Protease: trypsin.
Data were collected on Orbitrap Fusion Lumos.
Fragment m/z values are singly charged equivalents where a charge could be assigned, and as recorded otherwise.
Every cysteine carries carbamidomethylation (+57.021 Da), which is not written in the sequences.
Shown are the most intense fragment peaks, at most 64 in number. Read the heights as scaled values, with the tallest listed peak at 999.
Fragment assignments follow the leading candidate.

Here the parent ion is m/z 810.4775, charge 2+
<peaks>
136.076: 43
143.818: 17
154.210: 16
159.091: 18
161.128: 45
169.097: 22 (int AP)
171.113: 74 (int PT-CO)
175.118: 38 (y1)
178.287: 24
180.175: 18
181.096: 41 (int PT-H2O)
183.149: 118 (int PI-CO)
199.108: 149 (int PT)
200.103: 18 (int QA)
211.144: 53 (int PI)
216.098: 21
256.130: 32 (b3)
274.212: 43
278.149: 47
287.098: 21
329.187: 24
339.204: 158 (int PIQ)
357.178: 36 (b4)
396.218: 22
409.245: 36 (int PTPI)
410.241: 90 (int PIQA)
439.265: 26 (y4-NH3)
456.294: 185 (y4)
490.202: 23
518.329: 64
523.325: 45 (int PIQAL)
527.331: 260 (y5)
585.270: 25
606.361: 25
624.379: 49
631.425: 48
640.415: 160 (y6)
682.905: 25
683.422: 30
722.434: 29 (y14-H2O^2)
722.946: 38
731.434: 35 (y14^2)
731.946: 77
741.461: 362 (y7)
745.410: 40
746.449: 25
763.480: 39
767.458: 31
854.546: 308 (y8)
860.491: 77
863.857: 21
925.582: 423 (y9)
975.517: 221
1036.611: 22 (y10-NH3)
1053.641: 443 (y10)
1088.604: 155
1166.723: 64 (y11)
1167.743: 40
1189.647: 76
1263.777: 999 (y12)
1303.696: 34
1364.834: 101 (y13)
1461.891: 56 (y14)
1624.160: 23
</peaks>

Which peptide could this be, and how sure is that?
SAPTPIQALTLAPAIR
Confidence: confident
Other candidates: none close

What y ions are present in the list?
y1, y4, y5, y6, y7, y8, y9, y10, y11, y12, y13 and y14.